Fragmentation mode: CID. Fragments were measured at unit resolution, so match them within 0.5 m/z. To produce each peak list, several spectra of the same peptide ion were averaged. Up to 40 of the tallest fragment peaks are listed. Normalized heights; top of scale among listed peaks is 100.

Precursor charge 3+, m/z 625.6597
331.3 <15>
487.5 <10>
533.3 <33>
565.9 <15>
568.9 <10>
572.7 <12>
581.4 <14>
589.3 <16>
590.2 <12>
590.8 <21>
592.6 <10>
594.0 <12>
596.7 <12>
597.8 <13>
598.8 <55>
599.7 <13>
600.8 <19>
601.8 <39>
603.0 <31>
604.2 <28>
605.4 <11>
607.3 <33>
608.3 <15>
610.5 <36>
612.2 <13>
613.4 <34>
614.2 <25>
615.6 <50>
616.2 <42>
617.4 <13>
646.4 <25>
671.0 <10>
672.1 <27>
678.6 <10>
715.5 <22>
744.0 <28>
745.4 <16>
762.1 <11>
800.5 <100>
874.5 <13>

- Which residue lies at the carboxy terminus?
  The residue is lysine (K).

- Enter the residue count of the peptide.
  Number of residues: 16.

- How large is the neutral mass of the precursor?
  The value is 1873.957 Da, the product of (m/z − 1.00728) and 3.

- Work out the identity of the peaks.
  331.3 y3, 533.3 y5, 565.9 b9^2+, 613.4 b5-17, 615.6 b10^2+, 646.4 y6, 672.1 b11^2+, 715.5 b12^2+, 744.0 y13^2+, 745.4 y7, 800.5 y14^2+, 874.5 y8

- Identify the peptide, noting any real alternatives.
  FQIIQHAYEVLSDPSK (secure, 99%)

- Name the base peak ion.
  The peak at m/z 800.5 belongs to y14^2+, i.e. the last 14 residues (IIQHAYEVLSDPSK), charge 2+.

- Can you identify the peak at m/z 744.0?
  The peak at m/z 744.0 is assigned to y13^2+, which represents the last 13 residues (IQHAYEVLSDPSK), charge 2+.

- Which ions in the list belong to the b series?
  b9, b10, b11 and b12.